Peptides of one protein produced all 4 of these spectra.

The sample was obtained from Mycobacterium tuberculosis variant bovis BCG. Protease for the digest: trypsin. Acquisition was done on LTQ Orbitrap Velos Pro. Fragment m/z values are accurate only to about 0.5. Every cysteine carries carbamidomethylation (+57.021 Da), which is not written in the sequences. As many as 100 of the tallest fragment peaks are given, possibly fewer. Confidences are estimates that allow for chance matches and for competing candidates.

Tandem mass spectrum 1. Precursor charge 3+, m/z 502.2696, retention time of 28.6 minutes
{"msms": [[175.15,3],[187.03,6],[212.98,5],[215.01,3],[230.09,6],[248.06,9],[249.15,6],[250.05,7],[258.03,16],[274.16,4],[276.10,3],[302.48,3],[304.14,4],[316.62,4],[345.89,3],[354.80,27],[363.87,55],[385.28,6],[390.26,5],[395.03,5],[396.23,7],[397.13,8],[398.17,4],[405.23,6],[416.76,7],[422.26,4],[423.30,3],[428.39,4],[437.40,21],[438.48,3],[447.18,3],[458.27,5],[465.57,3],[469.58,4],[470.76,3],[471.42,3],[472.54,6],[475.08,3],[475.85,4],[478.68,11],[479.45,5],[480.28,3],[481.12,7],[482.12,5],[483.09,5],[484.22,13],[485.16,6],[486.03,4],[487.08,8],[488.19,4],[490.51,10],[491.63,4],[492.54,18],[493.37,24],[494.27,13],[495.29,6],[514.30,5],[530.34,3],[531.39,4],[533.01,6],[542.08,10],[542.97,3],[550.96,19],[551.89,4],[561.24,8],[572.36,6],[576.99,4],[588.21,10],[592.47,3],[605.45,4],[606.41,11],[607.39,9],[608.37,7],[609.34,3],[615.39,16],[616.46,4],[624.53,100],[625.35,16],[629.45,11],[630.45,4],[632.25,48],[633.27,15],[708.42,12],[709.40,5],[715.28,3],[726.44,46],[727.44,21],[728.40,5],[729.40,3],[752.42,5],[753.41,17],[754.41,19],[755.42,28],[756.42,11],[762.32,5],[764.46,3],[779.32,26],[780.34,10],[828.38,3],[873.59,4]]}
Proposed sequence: AWM[Oxidation]QVFPGTVKPK
Confidence: confident
Alternative assignments: none found
Fragment annotation:
| m/z | ion |
|---|---|
| 624.53 | y11^2+ |
| 363.87 | y7^2+ |
| 632.25 | b5 |
| 726.44 | y7 |
| 354.80 | y7-H2O^2+ |
| 779.32 | b6 |
| 437.40 | y8^2+ |
| 727.44 | y7 iso1 |
| 550.96 | y10^2+ |
| 258.03 | b2 |
| 633.27 | b5 iso1 |
| 708.42 | y7-H2O or y12-H2O^2+ |
| 629.45 | y6 |
| 780.34 | b6 iso1 |
| 572.36 | y5 |
| 230.09 | a2 |
| 630.45 | y6 iso1 |
| 873.59 | y8 |

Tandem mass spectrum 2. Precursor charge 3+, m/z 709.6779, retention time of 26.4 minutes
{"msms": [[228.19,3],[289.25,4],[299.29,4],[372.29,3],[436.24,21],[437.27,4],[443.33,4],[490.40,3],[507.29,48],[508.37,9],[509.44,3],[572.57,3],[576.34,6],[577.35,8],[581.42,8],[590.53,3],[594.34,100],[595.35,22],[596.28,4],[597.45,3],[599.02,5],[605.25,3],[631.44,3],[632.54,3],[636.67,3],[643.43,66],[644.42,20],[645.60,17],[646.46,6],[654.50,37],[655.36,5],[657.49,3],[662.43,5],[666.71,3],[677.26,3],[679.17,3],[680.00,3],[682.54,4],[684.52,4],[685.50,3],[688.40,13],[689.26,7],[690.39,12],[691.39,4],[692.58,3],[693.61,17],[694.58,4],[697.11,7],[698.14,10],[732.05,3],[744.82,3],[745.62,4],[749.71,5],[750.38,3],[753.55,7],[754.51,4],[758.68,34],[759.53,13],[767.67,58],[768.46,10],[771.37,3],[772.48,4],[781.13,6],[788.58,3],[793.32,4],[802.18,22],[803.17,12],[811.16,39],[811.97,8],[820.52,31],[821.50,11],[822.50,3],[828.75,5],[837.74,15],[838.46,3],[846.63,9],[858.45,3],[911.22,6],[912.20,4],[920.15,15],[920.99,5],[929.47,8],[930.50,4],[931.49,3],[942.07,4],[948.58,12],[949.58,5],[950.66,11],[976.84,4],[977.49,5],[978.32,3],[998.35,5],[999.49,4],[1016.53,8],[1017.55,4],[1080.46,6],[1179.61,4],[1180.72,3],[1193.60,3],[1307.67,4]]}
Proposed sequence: NIAKDDNSASYQLISAM[Oxidation]NR
Confidence: confident
Alternative assignments: none found
Fragment annotation:
| m/z | ion |
|---|---|
| 594.34 | y5 |
| 767.67 | b14^2+ |
| 507.29 | y4 |
| 811.16 | b15^2+ |
| 654.50 | b12^2+ |
| 758.68 | b14-H2O^2+ |
| 820.52 | y7 |
| 802.18 | b15-H2O^2+ |
| 595.35 | y5 iso1 |
| 436.24 | y3 |
| 837.74 | b16-H2O^2+ |
| 920.15 | b17^2+ |
| 690.39 | y6-NH3 |
| 948.58 | y8 |
| 821.50 | y7 iso1 |
| 950.66 | y17^2+ |
| 846.63 | b16^2+ |
| 508.37 | y4 iso1 |
| 581.42 | b11-H2O^2+ |
| 577.35 | y5-NH3 |
| 929.47 | b9 |
| 1016.53 | b10 |
| 576.34 | y5-H2O |
| 949.58 | y8 iso1 |
| 1307.67 | b12 |
| 437.27 | y3 iso1 |
| 1179.61 | b11 |
| 289.25 | y2 |
| 691.39 | y6-NH3 iso1 |
| 1017.55 | b10 iso1 |
| 299.29 | b3 |
| 228.19 | b2 |
| 657.49 | b6 |
| 858.45 | b8 |
| 1180.72 | b11 iso1 |
| 771.37 | b7 |

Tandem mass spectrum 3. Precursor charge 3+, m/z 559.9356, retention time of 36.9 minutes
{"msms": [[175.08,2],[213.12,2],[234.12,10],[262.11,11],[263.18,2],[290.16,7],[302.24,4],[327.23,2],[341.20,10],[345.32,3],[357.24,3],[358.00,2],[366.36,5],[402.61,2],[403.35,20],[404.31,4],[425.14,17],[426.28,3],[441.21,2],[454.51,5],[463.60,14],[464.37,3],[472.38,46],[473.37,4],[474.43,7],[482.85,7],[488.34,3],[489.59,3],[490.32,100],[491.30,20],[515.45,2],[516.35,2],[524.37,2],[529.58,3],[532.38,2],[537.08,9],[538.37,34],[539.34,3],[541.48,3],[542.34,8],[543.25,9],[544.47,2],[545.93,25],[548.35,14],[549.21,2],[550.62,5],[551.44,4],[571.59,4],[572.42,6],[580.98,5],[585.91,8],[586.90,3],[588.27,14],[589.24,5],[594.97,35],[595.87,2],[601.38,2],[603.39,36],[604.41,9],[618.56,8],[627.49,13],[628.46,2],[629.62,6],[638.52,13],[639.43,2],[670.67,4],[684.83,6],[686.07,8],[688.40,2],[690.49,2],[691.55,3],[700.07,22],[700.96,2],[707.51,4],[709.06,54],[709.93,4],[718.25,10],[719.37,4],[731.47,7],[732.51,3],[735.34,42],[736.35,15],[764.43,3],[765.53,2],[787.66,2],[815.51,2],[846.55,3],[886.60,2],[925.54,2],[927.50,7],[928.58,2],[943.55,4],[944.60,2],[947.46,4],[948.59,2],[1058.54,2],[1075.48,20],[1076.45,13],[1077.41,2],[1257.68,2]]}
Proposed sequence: NFYYFPDQLSIDR
Confidence: confident
Alternative assignments: none found
Fragment annotation:
| m/z | ion |
|---|---|
| 490.32 | y4 |
| 709.06 | y11^2+ |
| 472.38 | y8^2+ |
| 735.34 | b5 |
| 603.39 | y5 |
| 594.97 | b9^2+ |
| 538.37 | b8^2+ |
| 545.93 | y9^2+ |
| 700.07 | y11-H2O^2+ |
| 1075.48 | b8 |
| 403.35 | y3 |
| 491.30 | y4 iso1 |
| 425.14 | b3 |
| 736.35 | b5 iso1 |
| 588.27 | b4 |
| 638.52 | b10^2+ |
| 627.49 | y10^2+ |
| 1076.45 | b8 iso1 |
| 262.11 | b2 |
| 718.25 | b5-NH3 |
| 234.12 | a2 |
| 604.41 | y5 iso1 |
| 585.91 | b9-H2O^2+ |
| 618.56 | y10-H2O^2+ |
| 731.47 | y6 |
| 290.16 | y2 |
| 366.36 | y6^2+ |
| 589.24 | b4 iso1 |
| 947.46 | b7 |
| 302.24 | y5^2+ |
| 943.55 | y8 |
| 404.31 | y3 iso1 |
| 719.37 | b5-NH3 iso1 |
| 426.28 | b3 iso1 |
| 732.51 | y6 iso1 |
| 846.55 | y7 |
| 944.60 | y8 iso1 |
| 948.59 | b7 iso1 |

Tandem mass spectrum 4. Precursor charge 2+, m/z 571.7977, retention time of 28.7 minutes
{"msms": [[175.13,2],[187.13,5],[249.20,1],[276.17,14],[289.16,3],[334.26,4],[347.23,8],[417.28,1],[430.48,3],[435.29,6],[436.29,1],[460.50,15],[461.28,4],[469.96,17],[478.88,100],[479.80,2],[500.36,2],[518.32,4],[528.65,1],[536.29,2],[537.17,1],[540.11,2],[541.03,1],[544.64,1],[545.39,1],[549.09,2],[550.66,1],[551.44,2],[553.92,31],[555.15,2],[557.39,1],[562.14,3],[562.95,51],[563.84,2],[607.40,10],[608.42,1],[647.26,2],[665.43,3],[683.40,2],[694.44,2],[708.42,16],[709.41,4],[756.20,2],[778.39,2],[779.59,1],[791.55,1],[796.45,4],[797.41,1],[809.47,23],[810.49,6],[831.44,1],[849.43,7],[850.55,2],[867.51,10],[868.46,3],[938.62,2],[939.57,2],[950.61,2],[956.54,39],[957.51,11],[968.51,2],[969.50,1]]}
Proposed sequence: SVFTTM[Oxidation]LATR
Confidence: confident
Alternative assignments: none found
Fragment annotation:
| m/z | ion |
|---|---|
| 478.88 | y8^2+ |
| 562.95 | precursor-H2O^2+ |
| 956.54 | y8 |
| 809.47 | y7 |
| 469.96 | y8-H2O^2+ |
| 708.42 | y6 |
| 460.50 | y4 |
| 276.17 | y2 |
| 957.51 | y8 iso1 |
| 607.40 | y5 |
| 867.51 | b8 |
| 347.23 | y3 |
| 849.43 | b8-H2O |
| 810.49 | y7 iso1 |
| 435.29 | b4 |
| 187.13 | b2 |
| 334.26 | b3 |
| 518.32 | b5-H2O |
| 709.41 | y6 iso1 |
| 796.45 | b7 |
| 665.43 | b6-H2O |
| 868.46 | b8 iso1 |
| 683.40 | b6 |
| 968.51 | b9 |
| 950.61 | b9-H2O |
| 778.39 | b7-H2O |
| 536.29 | b5 |
| 850.55 | b8-H2O iso1 |
| 797.41 | b7 iso1 |
| 436.29 | b4 iso1 |
| 608.42 | y5 iso1 |
| 969.50 | b9 iso1 |

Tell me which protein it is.
UPF0182 protein Rv3193c (Rv3193c, P9WFL3).

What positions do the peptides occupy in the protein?
SVFTTMLATR (53-62), NFYYFPDQLSIDR (388-400), AWMQVFPGTVKPK (673-685), NIAKDDNSASYQLISAMNR (751-769).

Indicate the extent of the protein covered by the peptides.
The peptides include 55 of the 992 residues of the protein (6%).